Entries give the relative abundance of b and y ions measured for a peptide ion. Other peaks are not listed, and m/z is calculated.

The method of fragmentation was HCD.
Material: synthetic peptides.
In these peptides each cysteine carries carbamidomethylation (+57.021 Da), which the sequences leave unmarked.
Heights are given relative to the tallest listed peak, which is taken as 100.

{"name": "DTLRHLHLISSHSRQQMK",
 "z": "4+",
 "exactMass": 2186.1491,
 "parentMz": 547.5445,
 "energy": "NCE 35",
 "productMz": [147.11,217.08,278.15,312.17,368.71,437.24,457.73,484.59,486.27,493.78,501.25,522.28,544.77,550.32,593.84,594.66,601.31,623.33,637.35,657.85,681.02,690.37,726.38,736.41,777.40,873.47,914.46,1088.53],
 "intensity": [100.0,32.2,10.2,10.2,5.1,55.9,8.5,32.2,20.3,30.5,8.5,8.5,28.8,8.5,3.4,5.1,40.7,27.1,23.7,39.0,5.1,5.1,11.9,30.5,6.8,5.1,3.4,5.1],
 "ion": ["y1","b2","y2","b5^2","b6^2","b7^2","y7^2","y12^3","b4","b8^2","y8^2","y13^3","y9^2","b9^2","b10^2","b15^3","y10^2","b5","b11^2","y11^2","b17^3","y5","y12^2","b6","y6","b7","y7","y9"]}

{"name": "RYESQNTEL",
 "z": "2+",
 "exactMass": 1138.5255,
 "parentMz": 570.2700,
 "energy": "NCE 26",
 "productMz": [132.10,261.14,362.19,389.68,440.20,449.21,504.72,536.25,664.30,778.35,879.40,1008.44],
 "intensity": [37.6,15.1,8.6,18.3,64.5,23.7,16.1,17.2,69.9,80.7,100.0,83.9],
 "ion": ["y1","y2","y3","b6^2","b7^2","b3","b8^2","b4","b5","b6","b7","b8"]}

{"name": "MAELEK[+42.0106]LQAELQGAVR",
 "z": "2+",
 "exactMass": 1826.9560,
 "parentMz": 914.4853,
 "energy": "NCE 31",
 "productMz": [175.12,203.08,274.19,332.13,345.22,402.25,445.21,530.30,574.25,643.39,744.36,772.43,843.47,857.44,971.53,985.50,1056.54,1084.61,1185.58,1254.72,1383.76,1496.84,1625.89],
 "intensity": [14.0,23.0,7.0,46.0,4.0,23.0,14.0,18.0,10.0,28.0,16.0,33.0,71.0,7.0,100.0,2.0,3.0,86.0,1.0,56.0,34.0,10.0,1.0],
 "ion": ["y1","b2","y2","b3","y3","y4","b4","y5","b5","y6","b6","y7","y8","b7","y9","b8","b9","y10","b10","y11","y12","y13","y14"]}

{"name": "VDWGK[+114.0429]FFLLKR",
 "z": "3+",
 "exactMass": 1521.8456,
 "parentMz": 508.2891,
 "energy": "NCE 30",
 "productMz": [175.12,215.10,265.19,303.21,338.73,412.26,416.30,529.38,533.33,561.84,654.88,676.45,712.40,823.52,1065.66,1122.68],
 "intensity": [13.0,21.0,2.0,9.0,2.0,3.0,16.0,14.0,16.0,59.0,100.0,15.0,95.0,24.0,2.0,7.0],
 "ion": ["y1","b2","y4^2","y2","y5^2","y6^2","y3","y4","y7^2","y8^2","y9^2","y5","y10^2","y6","y7","y8"]}

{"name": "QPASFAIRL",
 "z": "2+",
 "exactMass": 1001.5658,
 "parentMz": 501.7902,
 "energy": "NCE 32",
 "productMz": [132.10,226.12,288.20,297.16,310.20,401.29,436.24,437.76,472.32,619.39,706.42,777.46,874.51],
 "intensity": [5.0,1.0,23.0,2.0,5.0,27.0,96.0,4.0,94.0,68.0,57.0,100.0,6.0],
 "ion": ["y1","b2","y2","b3","y5^2","y3","b8^2","y8^2","y4","y5","y6","y7","y8"]}

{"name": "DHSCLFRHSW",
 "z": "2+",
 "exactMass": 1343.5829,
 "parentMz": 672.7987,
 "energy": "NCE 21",
 "productMz": [205.10,253.09,292.13,340.13,429.19,500.16,527.24,546.76,570.75,585.29,613.24,615.29,732.36,760.31,845.44,916.41,1005.47,1053.47,1092.50],
 "intensity": [2.0,30.0,9.0,7.0,8.0,3.0,17.0,10.0,46.0,8.0,5.0,100.0,8.0,6.0,2.0,8.0,9.0,6.0,23.0],
 "ion": ["y1","b2","y2","b3","y3","b4","b8^2","y8^2","b9^2","y4","b5","y9^2","y5","b6","y6","b7","y7","b8","y8"]}

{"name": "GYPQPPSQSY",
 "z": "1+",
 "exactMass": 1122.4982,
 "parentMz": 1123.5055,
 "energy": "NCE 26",
 "productMz": [543.26,678.31,855.40,903.42,942.43],
 "intensity": [3.0,100.0,5.0,33.0,3.0],
 "ion": ["b5","y6","b8","y8","b9"]}

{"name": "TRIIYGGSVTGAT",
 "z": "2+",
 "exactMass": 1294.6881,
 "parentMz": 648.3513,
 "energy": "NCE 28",
 "productMz": [120.07,191.10,248.12,258.16,349.17,371.24,424.73,448.24,474.27,484.32,524.79,553.30,588.82,647.39,649.32,704.41,761.43,812.38,848.46,947.53,1048.58,1105.60,1176.64],
 "intensity": [53.5,36.6,14.1,8.5,50.7,7.0,16.9,4.2,9.9,57.8,49.3,46.5,33.8,39.4,5.6,12.7,14.1,8.5,50.7,100.0,63.4,56.3,21.1],
 "ion": ["y1","y2","y3","b2","y4","b3","b8^2","y5","b9^2","b4","b10^2","b11^2","b12^2","b5","y8","b6","b7","y9","b8","b9","b10","b11","b12"]}

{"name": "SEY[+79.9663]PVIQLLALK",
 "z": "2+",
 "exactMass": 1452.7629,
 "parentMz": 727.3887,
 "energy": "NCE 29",
 "productMz": [147.11,217.08,260.20,331.23,444.32,460.11,497.84,557.40,619.35,656.23,685.46,769.32,798.54,897.38,897.61,994.67,1010.46,1123.54,1237.70],
 "intensity": [5.0,34.0,4.0,10.0,8.0,58.0,10.0,8.0,20.0,5.0,18.0,4.0,20.0,3.0,7.0,100.0,3.0,2.0,28.0],
 "ion": ["y1","b2","y2","y3","y4","b3","y9^2","y5","y10^2","b5","y6","b6","y7","b7","y8","y9","b8","b9","y10"]}

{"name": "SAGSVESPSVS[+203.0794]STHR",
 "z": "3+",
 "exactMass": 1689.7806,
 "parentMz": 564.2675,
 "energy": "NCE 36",
 "productMz": [159.08,175.12,216.10,303.13,312.18,413.23,500.26,790.37,1073.52,1160.55,1289.60],
 "intensity": [100.0,40.0,40.0,32.0,15.0,7.0,18.0,13.0,38.0,13.0,5.0],
 "ion": ["b2","y1","b3","b4","y2","y3","y4","y5","y8","y9","y10"]}

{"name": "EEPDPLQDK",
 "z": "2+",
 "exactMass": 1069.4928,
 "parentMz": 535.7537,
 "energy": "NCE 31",
 "productMz": [147.11,259.09,262.14,300.67,390.20,406.71,503.28,600.34,715.36,812.41],
 "intensity": [8.0,12.0,4.0,7.0,9.0,79.0,5.0,100.0,14.0,44.0],
 "ion": ["y1","b2","y2","y5^2","y3","y7^2","y4","y5","y6","y7"]}